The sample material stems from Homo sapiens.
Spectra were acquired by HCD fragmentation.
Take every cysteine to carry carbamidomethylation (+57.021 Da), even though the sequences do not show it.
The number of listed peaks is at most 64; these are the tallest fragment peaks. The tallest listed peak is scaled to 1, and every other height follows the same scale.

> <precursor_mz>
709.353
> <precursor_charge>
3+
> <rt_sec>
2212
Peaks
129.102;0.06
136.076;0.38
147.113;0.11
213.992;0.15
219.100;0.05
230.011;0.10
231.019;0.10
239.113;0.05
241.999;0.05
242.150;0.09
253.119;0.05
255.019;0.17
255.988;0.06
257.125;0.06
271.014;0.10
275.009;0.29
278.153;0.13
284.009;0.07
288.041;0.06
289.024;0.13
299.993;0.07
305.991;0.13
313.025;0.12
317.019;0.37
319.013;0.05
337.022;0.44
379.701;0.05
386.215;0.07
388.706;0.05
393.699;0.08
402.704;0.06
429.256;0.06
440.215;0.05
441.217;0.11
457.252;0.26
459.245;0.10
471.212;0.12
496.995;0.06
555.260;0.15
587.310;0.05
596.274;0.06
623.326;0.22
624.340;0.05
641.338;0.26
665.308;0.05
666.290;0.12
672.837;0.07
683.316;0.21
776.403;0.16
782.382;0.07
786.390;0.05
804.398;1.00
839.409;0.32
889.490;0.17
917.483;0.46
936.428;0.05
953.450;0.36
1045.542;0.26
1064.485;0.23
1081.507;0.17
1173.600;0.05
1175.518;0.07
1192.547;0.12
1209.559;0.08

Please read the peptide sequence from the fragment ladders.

In neutral form, the 3+ precursor at m/z 709.353 has a mass of 2125.037 Da.

y series (read from the C-terminus; start 19.018, water plus a proton):
y1 147.113: +128.095 = K
y2 278.153: +131.040 = M
y3 441.217: +163.064 = Y
y4 555.260: +114.043 = N
y5 683.316: +128.056 = Q
y6 782.382: +99.066 = V
y7 839.409: +57.027 = G
y8 953.450: +114.041 = N
y9 1081.507: +128.057 = Q
y10 1209.559: +128.052 = Q
Whole peptide (MH+) minus the last y ion: 916.49 = residues left unassigned

b series, read from the N-terminus, starting from a proton (1.007):
b? 386.215: +385.208 = residues left unassigned
b? 457.252: +71.037 = A
b? 641.338: +184.086 = maybe P + S; order not shown
b? 804.398: +163.060 = Y
b? 917.483: +113.085 = L/I
b? 1045.542: +128.059 = Q
b? 1173.600: +128.058 = Q

What the steps support is [gap 385.208]A[gap 184.086]YLQQNGVQNYMK; they leave the rest open. Leu and Ile weigh the same, so both are written L.

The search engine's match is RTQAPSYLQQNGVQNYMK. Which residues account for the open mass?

RTQ accounts for the 385.208 gap (calc. 385.207).
PS accounts for the 184.086 gap (calc. 184.085).
Calculated mass 2125.037 Da; observed 2125.037 Da.

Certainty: very high
Fragment assignments: 129.102 = y1-H2O | 136.076 = immonium Y | 147.113 = y1 | 242.150 = internal LQ | 257.125 = internal QQ | 278.153 = y2 | 386.215 = b3 | 393.699 = b7-H2O 2+ | 402.704 = b7 2+ | 429.256 = a4 | 441.217 = y3 | 457.252 = b4 | 459.245 = b8 2+ | 555.260 = y4 | 587.310 = b10 2+ | 623.326 = b6-H2O | 641.338 = b6 | 666.290 = y5-NH3 | 672.837 = b12 2+ | 683.316 = y5 | 776.403 = a7 | 782.382 = y6 | 804.398 = b7 | 839.409 = y7 | 889.490 = a8 | 917.483 = b8 | 936.428 = y8-NH3 | 953.450 = y8 | 1045.542 = b9 | 1064.485 = y9-NH3 | 1081.507 = y9 | 1173.600 = b10 | 1192.547 = y10-NH3 | 1209.559 = y10